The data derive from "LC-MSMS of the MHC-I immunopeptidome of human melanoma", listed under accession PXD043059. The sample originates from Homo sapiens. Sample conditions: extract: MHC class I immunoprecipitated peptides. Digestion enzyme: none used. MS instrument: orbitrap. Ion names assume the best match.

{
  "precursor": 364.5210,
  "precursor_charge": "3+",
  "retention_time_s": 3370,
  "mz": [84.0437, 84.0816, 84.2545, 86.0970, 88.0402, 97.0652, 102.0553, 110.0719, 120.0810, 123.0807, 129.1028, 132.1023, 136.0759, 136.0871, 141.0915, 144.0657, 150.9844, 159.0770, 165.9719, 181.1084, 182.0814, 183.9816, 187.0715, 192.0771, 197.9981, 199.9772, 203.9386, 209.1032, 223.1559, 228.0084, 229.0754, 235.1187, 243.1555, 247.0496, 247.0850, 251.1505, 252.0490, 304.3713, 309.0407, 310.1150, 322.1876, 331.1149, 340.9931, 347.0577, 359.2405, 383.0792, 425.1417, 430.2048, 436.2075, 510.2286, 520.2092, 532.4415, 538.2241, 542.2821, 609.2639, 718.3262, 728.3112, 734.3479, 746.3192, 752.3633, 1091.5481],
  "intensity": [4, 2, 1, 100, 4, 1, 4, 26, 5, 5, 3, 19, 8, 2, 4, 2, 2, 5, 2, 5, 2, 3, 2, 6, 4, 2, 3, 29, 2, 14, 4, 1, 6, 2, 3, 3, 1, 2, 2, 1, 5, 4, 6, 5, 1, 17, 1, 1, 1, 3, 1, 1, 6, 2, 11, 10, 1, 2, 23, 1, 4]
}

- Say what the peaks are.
  132.1023 = y1+ | 209.1032 = b2+ | 322.1876 = b3+ | 609.2639 = b6+ | 746.3192 = b7+ | 430.2048 = b8++ | 752.3633 = y7-H2O+ | 728.3112 = b7-H2O+ | 181.1084 = a2+ | 718.3262 = a7+ | 1091.5481 = prec+ | 223.1559 = HI-CO internal | 251.1505 = HI internal | 310.1150 = GDH internal | 425.1417 = DGDH internal | 86.0970 = Imm-L/I | 88.0402 = Imm-D | 110.0719 = Imm-H

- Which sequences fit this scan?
  AHIDGDHLTL [high]

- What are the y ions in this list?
  y1.